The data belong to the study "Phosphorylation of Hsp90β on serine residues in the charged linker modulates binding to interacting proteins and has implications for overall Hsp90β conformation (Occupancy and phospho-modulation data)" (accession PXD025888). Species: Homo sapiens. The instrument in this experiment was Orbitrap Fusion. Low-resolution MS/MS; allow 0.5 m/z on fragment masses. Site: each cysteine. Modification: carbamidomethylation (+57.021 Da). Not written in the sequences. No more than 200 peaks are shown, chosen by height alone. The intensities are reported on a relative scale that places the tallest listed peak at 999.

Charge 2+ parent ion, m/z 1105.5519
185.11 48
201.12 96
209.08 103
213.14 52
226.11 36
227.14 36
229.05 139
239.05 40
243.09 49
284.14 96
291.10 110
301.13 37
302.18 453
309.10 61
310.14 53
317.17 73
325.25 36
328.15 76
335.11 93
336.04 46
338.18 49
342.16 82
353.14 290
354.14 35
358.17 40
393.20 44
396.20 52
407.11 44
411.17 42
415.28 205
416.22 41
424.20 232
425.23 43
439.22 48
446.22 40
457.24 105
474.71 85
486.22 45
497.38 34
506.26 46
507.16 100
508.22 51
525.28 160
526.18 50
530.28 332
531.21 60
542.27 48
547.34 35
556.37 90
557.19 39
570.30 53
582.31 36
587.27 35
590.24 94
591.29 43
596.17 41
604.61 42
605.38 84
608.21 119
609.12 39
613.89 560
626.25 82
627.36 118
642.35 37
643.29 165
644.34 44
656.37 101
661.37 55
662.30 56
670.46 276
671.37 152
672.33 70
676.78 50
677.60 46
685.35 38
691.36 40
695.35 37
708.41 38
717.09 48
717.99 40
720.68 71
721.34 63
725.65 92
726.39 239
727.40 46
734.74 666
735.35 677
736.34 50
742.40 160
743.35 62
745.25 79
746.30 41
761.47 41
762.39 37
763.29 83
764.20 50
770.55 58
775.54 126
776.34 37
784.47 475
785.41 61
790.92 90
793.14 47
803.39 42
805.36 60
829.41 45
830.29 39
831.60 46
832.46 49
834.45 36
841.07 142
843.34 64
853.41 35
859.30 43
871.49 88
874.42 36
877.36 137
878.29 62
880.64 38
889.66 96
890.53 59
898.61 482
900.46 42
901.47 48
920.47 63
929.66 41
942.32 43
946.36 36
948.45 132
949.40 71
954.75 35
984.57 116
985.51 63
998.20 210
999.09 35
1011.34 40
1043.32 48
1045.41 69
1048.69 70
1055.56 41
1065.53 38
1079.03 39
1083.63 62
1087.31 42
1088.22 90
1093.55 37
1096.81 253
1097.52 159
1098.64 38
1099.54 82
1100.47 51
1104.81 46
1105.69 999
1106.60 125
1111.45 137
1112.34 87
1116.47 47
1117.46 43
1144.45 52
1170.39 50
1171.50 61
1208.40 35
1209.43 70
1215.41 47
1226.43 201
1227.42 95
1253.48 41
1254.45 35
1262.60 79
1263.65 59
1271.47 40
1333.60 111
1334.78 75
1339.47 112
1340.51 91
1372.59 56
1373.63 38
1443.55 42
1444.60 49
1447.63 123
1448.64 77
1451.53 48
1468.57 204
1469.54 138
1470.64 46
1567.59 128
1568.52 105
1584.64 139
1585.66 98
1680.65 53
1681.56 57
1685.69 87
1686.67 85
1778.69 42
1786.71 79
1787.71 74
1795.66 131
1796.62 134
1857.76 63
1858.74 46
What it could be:
1) NTHATTHNAYDLEVIDIFK[+8.0142], probability 0.99
Elemental formula: C92[13C]6H148N24[15N]2O32; Intensity explained: 52%; Cleavages seen: 17 of 18; Taxon: Homo sapiens; Neutral mass: 2209.089 Da; Stretches of unproven order: F18-K19
Assignments:
mz,ion
302.18,y2
415.28,y3
530.28,y4
643.29,y5
742.40,y6
871.49,y7
984.57,y8
1099.54,y9
1262.60,y10
1333.60,y11
1447.63,y12
1584.64,y13
1685.69,y14
998.20,y17²⁺
1048.69,y18²⁺
353.14,b3
424.20,b4
525.28,b5
626.25,b6
763.29,b7
877.36,b8
948.45,b9
1111.45,b10
556.37,b10²⁺
1226.43,b11
613.89,b11²⁺
1339.47,b12
670.46,b12²⁺
1468.57,b13
734.74,b13²⁺
784.47,b14²⁺
841.07,b15²⁺
1795.66,b16
898.61,b16²⁺
284.14,y2-H2O
335.11,b3-H2O
407.11,b4-NH3
507.16,b5-H2O
608.21,b6-H2O
745.25,b7-H2O
859.30,b8-H2O
1093.55,b10-H2O
1208.40,b11-H2O
1209.43,b11-NH3
1451.53,b13-NH3
1778.69,b16-NH3
396.20,a4
1096.81,precursor-H2O²⁺
354.14,b3 iso1
416.22,y3 iso1
425.23,b4 iso1
526.18,b5 iso1
531.21,y4 iso1
609.12,b6-H2O iso1
644.34,y5 iso1
743.35,y6 iso1
764.20,b7 iso1
878.29,b8 iso1
949.40,b9 iso1
985.51,y8 iso1
1100.47,y9 iso1
1112.34,b10 iso1
1227.42,b11 iso1
1263.65,y10 iso1
1334.78,y11 iso1
1340.51,b12 iso1
1448.64,y12 iso1
1469.54,b13 iso1
1585.66,y13 iso1
1686.67,y14 iso1
1796.62,b16 iso1